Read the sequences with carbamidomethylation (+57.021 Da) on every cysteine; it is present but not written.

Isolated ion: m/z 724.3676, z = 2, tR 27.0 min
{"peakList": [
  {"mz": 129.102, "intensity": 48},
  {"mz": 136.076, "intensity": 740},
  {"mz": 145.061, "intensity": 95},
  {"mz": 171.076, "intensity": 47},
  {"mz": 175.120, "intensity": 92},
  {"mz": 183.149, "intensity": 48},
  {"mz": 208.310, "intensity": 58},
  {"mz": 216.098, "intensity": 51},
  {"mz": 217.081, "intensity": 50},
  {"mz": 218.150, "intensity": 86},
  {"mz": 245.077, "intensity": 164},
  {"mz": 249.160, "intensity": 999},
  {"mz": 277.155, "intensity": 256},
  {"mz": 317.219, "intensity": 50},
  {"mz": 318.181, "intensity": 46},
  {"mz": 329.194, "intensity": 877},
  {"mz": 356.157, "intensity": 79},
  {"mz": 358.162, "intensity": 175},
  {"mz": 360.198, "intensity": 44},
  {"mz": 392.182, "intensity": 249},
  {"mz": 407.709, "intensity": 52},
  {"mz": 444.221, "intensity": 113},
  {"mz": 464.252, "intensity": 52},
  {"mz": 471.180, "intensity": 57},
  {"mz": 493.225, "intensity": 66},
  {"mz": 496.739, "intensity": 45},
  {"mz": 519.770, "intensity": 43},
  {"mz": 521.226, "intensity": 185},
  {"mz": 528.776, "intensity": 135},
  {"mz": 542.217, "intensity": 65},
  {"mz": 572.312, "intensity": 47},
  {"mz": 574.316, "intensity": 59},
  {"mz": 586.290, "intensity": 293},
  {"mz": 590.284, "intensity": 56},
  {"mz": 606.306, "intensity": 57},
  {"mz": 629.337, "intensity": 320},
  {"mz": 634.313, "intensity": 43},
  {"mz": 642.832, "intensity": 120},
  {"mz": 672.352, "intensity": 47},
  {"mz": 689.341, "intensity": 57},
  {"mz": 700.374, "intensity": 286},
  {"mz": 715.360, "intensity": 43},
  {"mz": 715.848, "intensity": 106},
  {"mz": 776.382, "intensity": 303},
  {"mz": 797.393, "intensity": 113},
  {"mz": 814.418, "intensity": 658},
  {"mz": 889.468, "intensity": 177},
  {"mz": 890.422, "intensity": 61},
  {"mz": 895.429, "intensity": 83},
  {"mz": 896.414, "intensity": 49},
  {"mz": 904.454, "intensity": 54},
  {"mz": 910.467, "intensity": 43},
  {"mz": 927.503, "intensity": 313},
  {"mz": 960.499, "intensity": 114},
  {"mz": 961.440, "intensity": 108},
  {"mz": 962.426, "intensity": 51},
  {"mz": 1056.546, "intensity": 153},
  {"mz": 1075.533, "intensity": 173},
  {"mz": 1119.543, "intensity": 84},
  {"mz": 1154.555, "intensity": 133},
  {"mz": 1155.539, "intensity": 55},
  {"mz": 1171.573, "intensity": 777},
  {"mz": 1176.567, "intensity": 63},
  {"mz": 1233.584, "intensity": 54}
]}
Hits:
1) YIDELNAGKDGPR (almost certain, 99%)
Modified residues: none; Monoisotopic mass: 1446.7103 Da; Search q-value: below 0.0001; Protein match: Fructose-1,6-bisphosphatase class 1 (fbp, A0AB74DCR4); Residues: 224-236; Measured neutral mass: 1446.721 Da
Fragment assignments:
136.076  imm Y
175.120  y1
217.081  DE-CO internal
245.077  DE internal
249.160  a2
277.155  b2
329.194  y3
358.162  IDE internal
392.182  b3
407.709  y8^2
444.221  y4
464.252  y9^2
519.770  y10-H2O^2
521.226  b4
528.776  y10^2
572.312  y5
586.290  y11^2
629.337  y6
634.313  b5
642.832  y12^2
700.374  y7
715.360  prec-H2O^2
715.848  prec-NH3^2
797.393  y8-NH3
814.418  y8
910.467  y9-NH3
927.503  y9
1056.546  y10
1119.543  b10
1154.555  y11-NH3
1171.573  y11
Another precursor seems to contribute: SGAGTDALSDEQVAK, charge 2, m/z 724.85; its peaks: b2 145.061, b3 216.098, y2 218.150, y3 317.219, y5 574.316, y7 776.382, y8 889.468, y9 960.499, y10 1075.533

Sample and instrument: The biological material was derived from Burkholderia sp. H5.7(2011). Conditions of this sample: strain: SRS-46; genome: SAMN08567954; material: cells; treatment: untreated (no uranium); dose: 0 µM uranium; time: 1 day; medium: 4 M medium with 0.04% yeast extract. Proteins were proteolysed with trypsin. Recorded on Q Exactive.